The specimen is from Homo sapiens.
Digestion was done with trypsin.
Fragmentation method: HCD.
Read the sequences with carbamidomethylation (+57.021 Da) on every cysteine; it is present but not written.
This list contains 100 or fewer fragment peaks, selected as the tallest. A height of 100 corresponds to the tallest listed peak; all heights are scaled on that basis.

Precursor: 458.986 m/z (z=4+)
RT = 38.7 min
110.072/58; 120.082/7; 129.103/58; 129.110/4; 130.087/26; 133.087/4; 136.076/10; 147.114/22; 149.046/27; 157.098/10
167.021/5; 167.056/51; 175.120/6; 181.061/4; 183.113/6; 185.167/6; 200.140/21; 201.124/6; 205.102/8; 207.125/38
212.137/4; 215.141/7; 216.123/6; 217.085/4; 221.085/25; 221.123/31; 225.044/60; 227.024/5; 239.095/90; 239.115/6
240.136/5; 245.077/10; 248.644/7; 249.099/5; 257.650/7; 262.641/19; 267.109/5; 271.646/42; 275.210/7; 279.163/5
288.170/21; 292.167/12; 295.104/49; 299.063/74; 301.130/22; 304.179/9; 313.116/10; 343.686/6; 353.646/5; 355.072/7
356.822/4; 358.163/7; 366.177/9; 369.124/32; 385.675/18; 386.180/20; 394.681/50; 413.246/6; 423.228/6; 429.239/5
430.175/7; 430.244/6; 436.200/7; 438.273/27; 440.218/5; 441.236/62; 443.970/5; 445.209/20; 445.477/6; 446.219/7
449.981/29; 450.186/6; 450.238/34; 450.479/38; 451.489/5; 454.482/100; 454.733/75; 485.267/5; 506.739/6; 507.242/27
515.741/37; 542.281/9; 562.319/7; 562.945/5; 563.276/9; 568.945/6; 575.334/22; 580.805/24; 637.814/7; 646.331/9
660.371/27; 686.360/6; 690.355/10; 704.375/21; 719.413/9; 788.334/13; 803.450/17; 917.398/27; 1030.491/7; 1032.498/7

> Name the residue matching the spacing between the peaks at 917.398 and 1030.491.
That is a gap of 113.093, so it matches leucine or isoleucine (L/I) (residue mass 113.084).

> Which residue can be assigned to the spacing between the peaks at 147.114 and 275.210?
Taking the difference yields 128.096, in agreement with lysine (K), residue mass 128.095.

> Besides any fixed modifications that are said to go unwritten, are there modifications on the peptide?
No, none.

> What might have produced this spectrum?
- RFHTMDELVEHYKK (99%)

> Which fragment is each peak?
- y1, 147.114
- y2, 275.210
- y3, 438.273
- y4, 575.334
- y4^2, 288.170
- y5, 704.375
- y6, 803.450
- y9^2, 580.805
- y10^2, 646.331
- b2, 304.179
- b3, 441.236
- b3^2, 221.123
- b4, 542.281
- b4^2, 271.646
- b6^2, 394.681
- b7, 917.398
- b8, 1030.491
- b8^2, 515.741
- b13^3, 562.945
- y1-H2O, 129.103
- y1-NH3, 130.087
- y5-H2O, 686.360
- y5-H2O^2, 343.686
- y10-NH3^2, 637.814
- b3-H2O, 423.228
- b4-H2O^2, 262.641
- b6-H2O^2, 385.675
- b8-H2O^2, 506.739
- a3, 413.246
- parent-H2O^4, 454.482
- parent-NH3^4, 454.733
- internal DE-CO, 217.085
- internal HT, 239.115
- internal DE, 245.077
- internal EH-H2O, 249.099
- internal EH, 267.109
- internal YK, 292.167
- internal HY, 301.130
- internal DEL, 358.163
- internal VEH, 366.177
- internal EHY, 430.175
- immonium H, 110.072
- immonium F, 120.082
- immonium Y, 136.076
- b13^3 iso1, 563.276